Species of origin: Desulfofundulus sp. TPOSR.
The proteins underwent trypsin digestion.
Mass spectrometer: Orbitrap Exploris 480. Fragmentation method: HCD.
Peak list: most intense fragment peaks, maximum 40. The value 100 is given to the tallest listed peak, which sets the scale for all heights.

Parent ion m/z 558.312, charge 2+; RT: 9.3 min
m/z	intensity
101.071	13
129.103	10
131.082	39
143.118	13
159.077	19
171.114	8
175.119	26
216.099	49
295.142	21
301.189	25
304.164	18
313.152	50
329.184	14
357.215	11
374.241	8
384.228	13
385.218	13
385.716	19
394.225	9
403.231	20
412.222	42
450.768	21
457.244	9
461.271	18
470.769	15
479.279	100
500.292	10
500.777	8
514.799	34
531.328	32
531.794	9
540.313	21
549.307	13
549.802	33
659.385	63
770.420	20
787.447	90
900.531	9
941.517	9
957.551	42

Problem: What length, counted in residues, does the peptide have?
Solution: The peptide has 10 residues.

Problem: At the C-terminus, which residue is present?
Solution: Arginine, written R.

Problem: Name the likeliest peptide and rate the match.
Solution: {"SAGLQQKVER": "almost certain, 99%"}

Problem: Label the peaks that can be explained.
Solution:
imm. Q	101.07
a2	131.08
int. GL-28	143.12
b2	159.08
int. GL	171.11
y1	175.12
b3	216.10
a4	301.19
y2	304.16
b4	329.18
int. KVE	357.22
y3-18	385.22
y6-17^2	385.72
y6^2	394.23
y3	403.23
y7^2	450.77
b5	457.24
y8-17^2	470.77
y8^2	479.28
y9^2	514.80
y4	531.33
precursor-18^2	549.31
precursor-17^2	549.80
y5	659.39
y6-17	770.42
y6	787.45
y7	900.53
b9	941.52
y8	957.55

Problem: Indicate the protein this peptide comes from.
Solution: Transposase (putative) YhgA-like domain-containing protein (SAMN02745219_01536, A0A1M6FSP8, Desulfofundulus thermosubterraneus), residues 275 to 284; it is shared, with other genes numbering 1.

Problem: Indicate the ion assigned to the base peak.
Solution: The peak at m/z 479.279 is assigned to y8^2, which represents the last 8 residues (GLQQKVER), charge 2+.

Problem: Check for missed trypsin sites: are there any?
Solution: Total missed: 1 (after K7).